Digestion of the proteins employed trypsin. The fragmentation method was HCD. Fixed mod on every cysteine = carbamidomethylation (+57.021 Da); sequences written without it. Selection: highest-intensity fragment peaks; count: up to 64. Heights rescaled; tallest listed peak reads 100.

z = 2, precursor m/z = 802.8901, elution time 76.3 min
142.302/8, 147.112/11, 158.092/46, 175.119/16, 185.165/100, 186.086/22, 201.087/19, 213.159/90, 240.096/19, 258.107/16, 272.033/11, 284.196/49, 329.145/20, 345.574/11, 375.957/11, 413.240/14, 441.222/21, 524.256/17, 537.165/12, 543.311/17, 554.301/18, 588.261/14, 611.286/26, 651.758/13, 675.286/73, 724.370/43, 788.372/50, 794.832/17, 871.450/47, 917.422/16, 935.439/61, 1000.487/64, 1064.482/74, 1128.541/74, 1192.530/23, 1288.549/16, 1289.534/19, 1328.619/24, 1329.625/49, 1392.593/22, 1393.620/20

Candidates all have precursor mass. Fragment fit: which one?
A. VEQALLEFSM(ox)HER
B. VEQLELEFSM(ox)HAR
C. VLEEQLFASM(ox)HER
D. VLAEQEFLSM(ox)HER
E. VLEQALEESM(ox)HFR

D
Matches (b and y ions) = 5 for A, 1 for B, 5 for C, 10 for D and 3 for E.

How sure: 99%
Explained peaks: 175.119 = y1, 441.222 = y3, 675.286 = y5, 788.372 = y6, 935.439 = y7, 1064.482 = y8, 1192.530 = y9, 213.159 = b2, 284.196 = b3, 413.240 = b4, 158.092 = y1-NH3, 524.256 = y4-CH4SO, 611.286 = y5-CH4SO, 724.370 = y6-CH4SO, 917.422 = y7-H2O, 1000.487 = y8-CH4SO, 1128.541 = y9-CH4SO, 1328.619 = y11-CH4SO, 185.165 = a2, 201.087 = internal-AE, 240.096 = internal-EQ-H2O, 258.107 = internal-EQ, 329.145 = internal-AEQ